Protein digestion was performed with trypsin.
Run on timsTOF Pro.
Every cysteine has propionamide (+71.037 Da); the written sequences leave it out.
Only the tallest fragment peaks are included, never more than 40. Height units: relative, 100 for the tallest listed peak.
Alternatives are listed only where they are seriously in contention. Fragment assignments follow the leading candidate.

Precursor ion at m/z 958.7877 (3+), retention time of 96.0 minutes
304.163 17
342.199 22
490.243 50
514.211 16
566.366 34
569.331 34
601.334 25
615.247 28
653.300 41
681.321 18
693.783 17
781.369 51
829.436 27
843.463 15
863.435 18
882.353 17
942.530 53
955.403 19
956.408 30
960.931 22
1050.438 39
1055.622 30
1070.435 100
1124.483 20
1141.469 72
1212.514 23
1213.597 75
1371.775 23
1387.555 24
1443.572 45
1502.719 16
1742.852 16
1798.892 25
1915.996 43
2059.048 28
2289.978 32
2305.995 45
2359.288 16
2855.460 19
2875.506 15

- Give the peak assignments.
  304.163,y2
342.199,b3
490.243,y3
569.331,b5
653.300,y4
693.783,y10(2+)
781.369,y5
829.436,b7
942.530,b8
955.403,y6
1055.622,b9
1070.435,y7
1141.469,y8
1212.514,y9
1443.572,y11
2305.995,y19

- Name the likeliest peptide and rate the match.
  VIEINPYLLGTMSGCAADCQYWER
Confidence: 0.99
Could also be: none

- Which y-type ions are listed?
  y2, y3, y4, y5, y6, y7, y8, y9, y10, y11 and y19.

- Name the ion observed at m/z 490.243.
  The annotation at m/z 490.243 is y3, which stands for the last 3 residues (WER), charge 1+.